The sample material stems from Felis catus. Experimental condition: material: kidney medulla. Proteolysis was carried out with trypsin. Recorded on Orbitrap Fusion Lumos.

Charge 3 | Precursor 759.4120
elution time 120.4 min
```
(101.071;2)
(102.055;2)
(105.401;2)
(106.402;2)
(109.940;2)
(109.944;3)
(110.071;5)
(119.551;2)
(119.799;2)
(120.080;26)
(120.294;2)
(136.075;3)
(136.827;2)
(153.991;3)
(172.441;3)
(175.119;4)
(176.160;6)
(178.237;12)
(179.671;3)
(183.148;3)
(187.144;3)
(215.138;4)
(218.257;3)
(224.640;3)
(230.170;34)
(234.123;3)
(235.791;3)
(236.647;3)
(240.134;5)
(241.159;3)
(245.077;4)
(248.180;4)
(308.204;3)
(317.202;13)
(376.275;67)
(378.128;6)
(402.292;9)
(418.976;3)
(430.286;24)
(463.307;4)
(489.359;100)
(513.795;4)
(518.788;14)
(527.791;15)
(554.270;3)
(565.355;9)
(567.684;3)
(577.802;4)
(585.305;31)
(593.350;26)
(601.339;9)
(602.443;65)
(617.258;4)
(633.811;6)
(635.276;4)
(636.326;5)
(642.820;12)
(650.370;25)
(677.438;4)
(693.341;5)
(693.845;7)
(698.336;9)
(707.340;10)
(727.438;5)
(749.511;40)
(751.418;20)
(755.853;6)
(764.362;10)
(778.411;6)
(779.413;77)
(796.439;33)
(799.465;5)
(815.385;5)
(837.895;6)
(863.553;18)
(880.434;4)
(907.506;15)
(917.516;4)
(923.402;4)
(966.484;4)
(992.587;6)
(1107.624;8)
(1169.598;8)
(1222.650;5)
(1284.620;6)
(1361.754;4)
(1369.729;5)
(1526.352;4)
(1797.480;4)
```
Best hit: SIYGEK(+229.16)FDDENFILK(+229.16) (0.99)
Error: -0.0 ppm
Matched intensity: 54%
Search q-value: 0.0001
Precursor neutral mass: 2275.214 Da
Fragment ions:
102.055 → immonium E
120.080 → immonium F
136.075 → immonium Y
230.170 → cleaved tag
245.077 → int DE
376.275 → y1
378.128 → int FDD
489.359 → y2
518.788 → b7-H2O^2
527.791 → b7^2
585.305 → b8^2
602.443 → y3
633.811 → b9-H2O^2
642.820 → b9^2
698.336 → b10-H2O^2
707.340 → b10^2
749.511 → y4
755.853 → b11-NH3^2
764.362 → b11^2
837.895 → b12^2
863.553 → y5
907.506 → b6
1107.624 → y7
1169.598 → b8
1222.650 → y8
1284.620 → b9
1369.729 → y9